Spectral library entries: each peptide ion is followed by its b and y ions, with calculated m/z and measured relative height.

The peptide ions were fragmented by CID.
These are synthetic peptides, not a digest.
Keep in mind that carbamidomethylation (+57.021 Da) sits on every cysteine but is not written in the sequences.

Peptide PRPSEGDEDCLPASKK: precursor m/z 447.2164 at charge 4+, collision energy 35
147.1128; 1 y1
254.1611; 8 b2
265.6685; 31 y5++
275.2078; 3 y2
284.1479; 8 b5++
312.6586; 3 b6++
322.2105; 3 y6++
351.2139; 5 b3
362.2398; 4 y3
370.1721; 7 b7++
388.1852; 2 y10+++
402.2258; 15 y7++
407.1923; 3 y11+++
433.2769; 20 y4
434.6934; 15 b8++
438.2459; 17 b4
459.7393; 4 y8++
492.2069; 20 b9++
511.5681; 10 y14+++
524.2606; 9 y9++
530.3297; 100 y5
547.2509; 4 b15+++
563.6018; 19 y15+++
567.2885; 6 b5
572.2222; 76 b10++
581.7740; 4 y10++
610.2848; 19 y11++
628.7642; 10 b11++
643.4138; 2 y6
674.8061; 1 y12++
739.3369; 2 b7

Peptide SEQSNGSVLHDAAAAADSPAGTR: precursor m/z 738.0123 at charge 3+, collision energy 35
217.0819; 1 b2
276.1666; 2 y2
294.6586; 1 y6++
333.1881; 3 y3
345.1405; 2 b3
352.1721; 1 y7++
387.6907; 2 y8++
404.2252; 3 y4
423.2092; 1 y9++
432.1725; 2 b4
458.7278; 5 y10++
494.2463; 4 y11++
501.2780; 29 y5
520.2438; 3 b10++
529.7649; 4 y12++
546.2155; 3 b5
577.7573; 3 b11++
587.2784; 3 y13++
588.3100; 27 y6
603.2369; 4 b6
613.2758; 6 b12++
648.7944; 11 b13++
655.8078; 8 y14++
684.3129; 45 b14++
690.2689; 5 b7
703.3369; 73 y7
712.3499; 21 y15++
719.8315; 100 b15++
755.3500; 36 b16++
761.8840; 2 y16++
774.3741; 48 y8
789.3373; 2 b8
805.4001; 3 y17++
812.8635; 33 b17++
833.9108; 4 y18++
845.4112; 27 y9
856.3795; 35 b18++
890.9323; 3 y19++
902.4214; 2 b9
904.9059; 3 b19++
916.4483; 13 y10
934.4483; 10 y20++
940.4245; 3 b20++
968.9352; 6 b21++
987.4854; 7 y11
998.4776; 6 y21++
1019.4590; 8 b22++
1039.4803; 2 b10
1058.5225; 2 y12
1062.9989; 1 y22++
1154.5072; 1 b11
1225.5443; 2 b12
1296.5815; 3 b13

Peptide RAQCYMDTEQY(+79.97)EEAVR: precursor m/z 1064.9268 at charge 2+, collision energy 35
345.2245; 3 y3
356.2041; 1 b3
474.2671; 8 y4
516.2347; 2 b4
603.3097; 2 y5
679.2980; 4 b5
763.7756; 2 b11++
810.3386; 9 b6
828.2969; 4 b12++
846.3394; 4 y6
887.3284; 1 y13++
925.3655; 100 b7
928.3368; 1 b14++
974.3979; 2 y7
986.8763; 1 y15++
1026.4132; 11 b8
1155.4558; 15 b9
1204.4882; 75 y9
1283.5143; 7 b10
1319.5151; 8 y10
1450.5555; 6 y11
1526.5439; 3 b11
1613.6189; 6 y12
1655.5865; 6 b12
1773.6495; 3 y13
1784.6292; 6 b13
1855.6663; 2 b14
1954.7347; 8 b15
1972.7452; 3 y15

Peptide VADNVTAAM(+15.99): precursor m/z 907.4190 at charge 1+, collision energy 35
308.1275; 2 y3
400.1827; 6 b4
409.1751; 23 y4
499.2511; 14 b5
508.2436; 7 y5
600.2988; 19 b6
622.2865; 7 y6
671.3359; 72 b7
737.3134; 8 y7
742.3730; 100 b8
808.3505; 3 y8

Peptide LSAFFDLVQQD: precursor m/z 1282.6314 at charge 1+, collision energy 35
390.1619; 4 y3
489.2303; 2 y4
566.2973; 5 b5
602.3144; 7 y5
681.3243; 13 b6
717.3414; 11 y6
794.4083; 28 b7
864.4098; 9 y7
893.4767; 100 b8
1011.4782; 10 y8
1021.5353; 58 b9
1082.5153; 10 y9
1149.5939; 91 b10

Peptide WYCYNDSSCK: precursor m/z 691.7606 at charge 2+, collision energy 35
307.1435; 4 y2
350.1499; 10 b2
394.1755; 7 y3
481.2075; 12 y4
510.1806; 21 b3
517.1893; 8 y8++
596.2344; 15 y5
598.7210; 10 y9++
673.2439; 47 b4
710.2774; 11 y6
787.2868; 3 b5
873.3407; 44 y7
902.3138; 8 b6
989.3458; 2 b7
1033.3713; 100 y8
1076.3778; 2 b8
1196.4347; 10 y9
1236.4084; 6 b9

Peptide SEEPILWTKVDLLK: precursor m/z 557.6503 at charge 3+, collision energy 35
217.0819; 15 b2
346.1245; 7 b3
408.7631; 1 y7++
443.1772; 2 b4
501.8028; 3 y8++
614.8868; 2 y10++
663.4132; 82 y11++
727.9345; 100 y12++
792.4558; 2 y13++

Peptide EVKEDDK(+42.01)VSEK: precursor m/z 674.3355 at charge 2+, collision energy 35
276.1554; 3 y2
357.2133; 4 b3
363.1874; 25 y3
443.7113; 2 b7++
462.2558; 8 y4
486.2558; 6 b4
560.2800; 100 y9++
601.2828; 10 b5
609.8143; 84 y10++
632.3614; 94 y5
716.3098; 46 b6
747.3883; 26 y6
862.4153; 38 y7
886.4153; 2 b7
985.4836; 8 b8
991.4578; 56 y8
1072.5157; 2 b9
1119.5529; 10 y9
1201.5583; 10 b10

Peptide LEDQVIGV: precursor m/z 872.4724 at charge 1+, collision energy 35
358.1609; 8 b3
387.2602; 1 y4
486.2195; 7 b4
515.3188; 1 y5
585.2878; 62 b5
630.3457; 2 y6
698.3719; 100 b6
755.3934; 38 b7

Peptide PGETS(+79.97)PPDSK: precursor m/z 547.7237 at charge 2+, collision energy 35
234.1448; 82 y2
272.1423; 3 y5++
284.1241; 26 b3
349.1718; 9 y3
355.6415; 4 y6++
385.1718; 25 b4
406.1653; 5 y7++
446.2245; 14 y4
470.6866; 7 y8++
499.1973; 100 y9++
543.2773; 8 y5
552.1701; 1 b5
649.2229; 3 b6
710.2756; 19 y6
746.2756; 9 b7
811.3234; 18 y7
861.3026; 99 b8
940.3659; 2 y8
948.3347; 4 b9
997.3874; 8 y9

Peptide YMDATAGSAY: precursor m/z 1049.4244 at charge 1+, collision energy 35
397.1718; 2 y4
410.1380; 6 b3
468.2089; 8 y5
481.1751; 6 b4
569.2566; 12 y6
582.2228; 10 b5
640.2937; 4 y7
653.2599; 27 b6
710.2814; 13 b7
755.3206; 4 y8
797.3134; 37 b8
868.3505; 100 b9

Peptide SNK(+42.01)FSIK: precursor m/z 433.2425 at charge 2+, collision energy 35
147.1128; 17 y1
202.0822; 27 b2
260.1969; 11 y2
332.7050; 7 y5++
347.2289; 33 y3
372.1878; 47 b3
389.7265; 15 y6++
494.2973; 72 y4
519.2562; 10 b4
606.2882; 5 b5
664.4028; 100 y5
719.3723; 9 b6
778.4457; 3 y6

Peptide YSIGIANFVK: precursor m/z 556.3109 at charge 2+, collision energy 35
246.1812; 2 y2
251.1026; 15 b2
346.2105; 25 y6++
364.1867; 2 b3
393.2496; 6 y3
421.2082; 10 b4
431.2633; 32 y8++
474.7793; 2 y9++
507.2926; 16 y4
534.2922; 38 b5
578.3297; 78 y5
605.3293; 4 b6
691.4138; 23 y6
719.3723; 2 b7
748.4352; 100 y7
861.5193; 49 y8
866.4407; 2 b8
948.5513; 12 y9
965.5091; 6 b9

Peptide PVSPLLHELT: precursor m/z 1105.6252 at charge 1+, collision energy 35
362.1922; 2 y3
494.2973; 2 b5
499.2511; 8 y4
607.3813; 7 b6
612.3351; 4 y5
744.4403; 21 b7
822.4720; 27 y7
873.4828; 48 b8
909.5040; 15 y8
986.5670; 100 b9